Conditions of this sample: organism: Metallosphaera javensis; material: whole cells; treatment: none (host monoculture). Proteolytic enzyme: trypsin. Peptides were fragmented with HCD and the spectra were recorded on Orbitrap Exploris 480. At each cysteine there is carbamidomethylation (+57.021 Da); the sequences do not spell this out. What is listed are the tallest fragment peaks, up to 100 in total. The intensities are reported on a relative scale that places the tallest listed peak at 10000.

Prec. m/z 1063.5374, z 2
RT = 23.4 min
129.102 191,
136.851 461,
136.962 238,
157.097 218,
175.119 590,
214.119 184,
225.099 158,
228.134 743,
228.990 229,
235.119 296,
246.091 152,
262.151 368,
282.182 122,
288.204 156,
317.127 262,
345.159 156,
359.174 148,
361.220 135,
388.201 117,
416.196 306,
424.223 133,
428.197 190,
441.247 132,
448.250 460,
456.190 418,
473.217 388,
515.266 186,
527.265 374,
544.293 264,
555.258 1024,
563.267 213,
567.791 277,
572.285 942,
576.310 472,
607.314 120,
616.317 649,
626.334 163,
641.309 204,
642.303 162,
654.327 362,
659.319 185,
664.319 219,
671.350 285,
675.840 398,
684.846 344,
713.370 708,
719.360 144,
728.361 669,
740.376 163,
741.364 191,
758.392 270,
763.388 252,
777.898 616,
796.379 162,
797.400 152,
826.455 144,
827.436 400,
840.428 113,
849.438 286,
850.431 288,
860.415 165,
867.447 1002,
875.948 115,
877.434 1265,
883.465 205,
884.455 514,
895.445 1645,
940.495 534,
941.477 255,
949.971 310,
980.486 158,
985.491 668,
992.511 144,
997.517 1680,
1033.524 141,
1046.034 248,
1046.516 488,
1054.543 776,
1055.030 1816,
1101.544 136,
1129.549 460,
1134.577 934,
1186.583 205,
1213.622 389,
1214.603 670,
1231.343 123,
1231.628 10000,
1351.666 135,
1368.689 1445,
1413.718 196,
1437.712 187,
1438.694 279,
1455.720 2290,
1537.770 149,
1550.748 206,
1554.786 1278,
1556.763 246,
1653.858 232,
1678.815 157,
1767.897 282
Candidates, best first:
* GVAMNVVSHPHGGGLHQSVSR (confidence 0.99)
Elemental formula: C89H144N32O27S | Monoisotopic mass: 2125.0599 Da | Explained intensity: 86% | Backbone bonds with an ion: 19 of 20 | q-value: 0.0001 | Residues the ladder does not order: G1-V2
Matched peaks:
mz,ion
129.102,a2
157.097,b2
175.119,y1
214.119,internal-NV
225.099,internal-SH
228.134,b3
235.119,internal-HP
246.091,internal-MN
262.151,y2
317.127,internal-AMN
345.159,internal-MNV
359.174,b4
361.220,y3
416.196,internal-VAMN
448.250,y4
456.190,b5-NH3
473.217,b5
544.293,a6
555.258,b6-NH3
567.791,y11(2+)
572.285,b6
576.310,y5
607.314,y12-H2O(2+)
616.317,y12(2+)
642.303,b14-NH3(2+)
654.327,b7-NH3
671.350,b7
675.840,y13-H2O(2+)
684.846,y13(2+)
713.370,y6
719.360,y14-H2O(2+)
728.361,y14(2+)
740.376,b8-H2O
741.364,b8-NH3
758.392,b8
777.898,y15(2+)
826.455,y7
827.436,y16(2+)
867.447,a9
875.948,y17-NH3(2+)
877.434,b9-H2O
883.465,y8
884.455,y17(2+)
895.445,b9
940.495,y9
949.971,y18(2+)
980.486,y10-NH3
985.491,y19(2+)
997.517,y10
1055.030,parent-NH3(2+)
1129.549,b11
1134.577,y11
1186.583,b12
1213.622,y12-H2O
1214.603,y12-NH3
1231.628,y12
1351.666,y13-NH3
1368.689,y13
1413.718,b15
1437.712,y14-H2O
1438.694,y14-NH3
1455.720,y14
1537.770,y15-NH3
1550.748,b16
1554.786,y15
1653.858,y16
1678.815,b17
1767.897,y17